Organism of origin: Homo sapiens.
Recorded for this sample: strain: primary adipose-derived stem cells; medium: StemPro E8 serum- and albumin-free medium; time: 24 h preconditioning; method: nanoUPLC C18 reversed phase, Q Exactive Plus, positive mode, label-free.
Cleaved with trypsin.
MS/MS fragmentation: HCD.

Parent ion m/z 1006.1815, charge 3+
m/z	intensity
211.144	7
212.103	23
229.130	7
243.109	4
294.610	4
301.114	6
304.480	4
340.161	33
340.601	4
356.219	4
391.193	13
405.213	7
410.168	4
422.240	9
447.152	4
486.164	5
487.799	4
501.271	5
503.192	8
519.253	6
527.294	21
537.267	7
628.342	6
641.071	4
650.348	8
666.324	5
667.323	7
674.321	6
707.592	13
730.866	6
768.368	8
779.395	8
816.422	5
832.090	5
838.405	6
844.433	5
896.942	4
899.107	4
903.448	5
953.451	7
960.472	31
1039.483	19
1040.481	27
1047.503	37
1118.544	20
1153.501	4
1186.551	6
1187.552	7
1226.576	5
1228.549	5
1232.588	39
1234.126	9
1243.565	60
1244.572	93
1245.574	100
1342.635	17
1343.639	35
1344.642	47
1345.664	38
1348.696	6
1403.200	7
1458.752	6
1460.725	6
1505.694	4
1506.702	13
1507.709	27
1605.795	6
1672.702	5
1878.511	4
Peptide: PIPNQPPTAAHTANFLLNASGSTSTPAPSR via the M+1 peak
How sure: highly likely, 90%
Theoretical neutral mass: 3014.5210 Da | Source protein: ATP-citrate synthase (ACLY, P53396) | Residues: 423-452 | Taxon: Homo sapiens | Neutral mass: 3015.523 Da (M+1 peak)
What each peak is:
211.144,b2
340.161,internal PNQ
405.213,b4-NH3
422.240,b4
527.294,y5
628.342,y6
779.395,b15^2
816.422,y8
903.448,y9
960.472,y10
1047.503,y11
1118.544,y12
1232.588,y13
1345.664,y14
1403.200,y28^2
1458.752,y15